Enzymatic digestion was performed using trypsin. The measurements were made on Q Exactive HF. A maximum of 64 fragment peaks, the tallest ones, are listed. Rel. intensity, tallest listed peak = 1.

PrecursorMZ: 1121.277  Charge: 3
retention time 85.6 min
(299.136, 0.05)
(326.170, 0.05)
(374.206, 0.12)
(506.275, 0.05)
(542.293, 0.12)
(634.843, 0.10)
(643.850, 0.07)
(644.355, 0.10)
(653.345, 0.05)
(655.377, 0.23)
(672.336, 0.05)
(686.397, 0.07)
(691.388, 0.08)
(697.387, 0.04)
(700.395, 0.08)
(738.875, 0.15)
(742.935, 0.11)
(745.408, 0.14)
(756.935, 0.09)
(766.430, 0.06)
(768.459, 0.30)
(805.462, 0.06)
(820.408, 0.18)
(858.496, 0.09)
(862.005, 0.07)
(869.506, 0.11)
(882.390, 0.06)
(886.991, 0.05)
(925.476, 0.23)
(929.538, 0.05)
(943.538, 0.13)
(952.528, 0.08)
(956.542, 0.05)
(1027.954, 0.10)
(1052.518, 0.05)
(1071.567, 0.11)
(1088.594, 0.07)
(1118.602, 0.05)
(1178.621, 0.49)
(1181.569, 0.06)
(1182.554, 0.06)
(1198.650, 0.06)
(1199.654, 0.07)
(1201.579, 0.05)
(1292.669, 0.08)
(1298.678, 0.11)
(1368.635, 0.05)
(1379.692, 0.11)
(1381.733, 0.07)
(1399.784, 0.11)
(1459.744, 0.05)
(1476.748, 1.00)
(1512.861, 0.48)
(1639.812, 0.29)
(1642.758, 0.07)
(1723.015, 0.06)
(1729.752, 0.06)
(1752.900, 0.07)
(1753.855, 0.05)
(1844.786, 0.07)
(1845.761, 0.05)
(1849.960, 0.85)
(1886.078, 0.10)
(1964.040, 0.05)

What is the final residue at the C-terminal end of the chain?
That is arginine (R).

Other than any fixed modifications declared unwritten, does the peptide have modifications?
No, nothing to report.

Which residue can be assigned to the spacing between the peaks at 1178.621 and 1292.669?
Delta = 114.048; match: asparagine (N) (residue mass 114.043).

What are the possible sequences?
  KGENIIITSDKSIIPIYPSNPESVIFSMLR (confident, 99%)

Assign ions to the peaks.
299.136 -> int(PSN), 374.206 -> int(PIY), 506.275 -> y4, 542.293 -> b5, 634.843 -> b12-H2O²⁺, 643.850 -> b12²⁺, 644.355 -> b12²⁺ iso1, 653.345 -> y5, 655.377 -> b6, 672.336 -> int(PIYPSN), 691.388 -> b13-H2O²⁺, 700.395 -> b13²⁺, 738.875 -> y13²⁺, 756.935 -> b14²⁺, 766.430 -> y6, 768.459 -> b7, 805.462 -> b15²⁺, 820.408 -> y14²⁺, 862.005 -> b16²⁺, 869.506 -> b8, 925.476 -> y16²⁺, 943.538 -> b17²⁺, 952.528 -> y8, 956.542 -> b9, 1071.567 -> b10, 1178.621 -> y10, 1199.654 -> b11, 1292.669 -> y11, 1298.678 -> b24²⁺, 1379.692 -> y12, 1399.784 -> b13, 1459.744 -> y13-NH3, 1476.748 -> y13, 1512.861 -> b14, 1639.812 -> y14, 1723.015 -> b16, 1752.900 -> y15, 1849.960 -> y16, 1886.078 -> b17

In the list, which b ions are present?
b5, b6, b7, b8, b9, b10, b11, b12, b13, b14, b15, b16, b17 and b24.

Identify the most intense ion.
The ion observed at m/z 1476.748 is y13. It represents the last 13 residues (PSNPESVIFSMLR), charge 1+.

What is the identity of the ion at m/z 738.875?
The ion observed at m/z 738.875 is y13²⁺. It represents the last 13 residues (PSNPESVIFSMLR), charge 2+.